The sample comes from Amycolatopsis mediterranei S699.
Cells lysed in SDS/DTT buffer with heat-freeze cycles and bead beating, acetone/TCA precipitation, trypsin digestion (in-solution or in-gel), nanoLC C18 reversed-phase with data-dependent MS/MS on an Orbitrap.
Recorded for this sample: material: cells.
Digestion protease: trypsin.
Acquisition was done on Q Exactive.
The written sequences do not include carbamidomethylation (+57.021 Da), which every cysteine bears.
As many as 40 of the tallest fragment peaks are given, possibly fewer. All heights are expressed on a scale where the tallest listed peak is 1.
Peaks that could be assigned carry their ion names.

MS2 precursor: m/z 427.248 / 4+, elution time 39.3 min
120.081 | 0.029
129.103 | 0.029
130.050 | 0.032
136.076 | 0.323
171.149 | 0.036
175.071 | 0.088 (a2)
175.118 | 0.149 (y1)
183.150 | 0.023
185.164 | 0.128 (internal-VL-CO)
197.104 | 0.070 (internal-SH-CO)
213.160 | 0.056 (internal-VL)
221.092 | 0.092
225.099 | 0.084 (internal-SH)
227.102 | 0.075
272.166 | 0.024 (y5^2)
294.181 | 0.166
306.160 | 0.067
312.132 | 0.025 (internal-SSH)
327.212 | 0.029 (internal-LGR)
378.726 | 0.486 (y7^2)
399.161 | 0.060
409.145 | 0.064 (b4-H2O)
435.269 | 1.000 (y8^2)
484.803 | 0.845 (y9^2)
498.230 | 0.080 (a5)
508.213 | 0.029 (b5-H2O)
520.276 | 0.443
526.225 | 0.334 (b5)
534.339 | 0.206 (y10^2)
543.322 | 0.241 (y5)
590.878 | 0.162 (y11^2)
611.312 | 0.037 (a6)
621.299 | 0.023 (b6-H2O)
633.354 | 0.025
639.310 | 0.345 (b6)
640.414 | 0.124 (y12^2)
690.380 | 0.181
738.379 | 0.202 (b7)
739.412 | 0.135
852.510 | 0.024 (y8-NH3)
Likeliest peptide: DSSHVLVVLGRPVTAR - firm, 99%
Modified residues: none; Chemical formula: C74H128N24O22; Calculated mass: 1704.9635 Da; Share of listed intensity explained: 74%; Backbone bonds with an ion: 8 of 15; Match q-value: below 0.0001; Protein match: phosphoserine phosphatase (RAM_39705, A0A9R0UD34); Residues the ladder does not order: D1-H4, G10-R11, P12-A15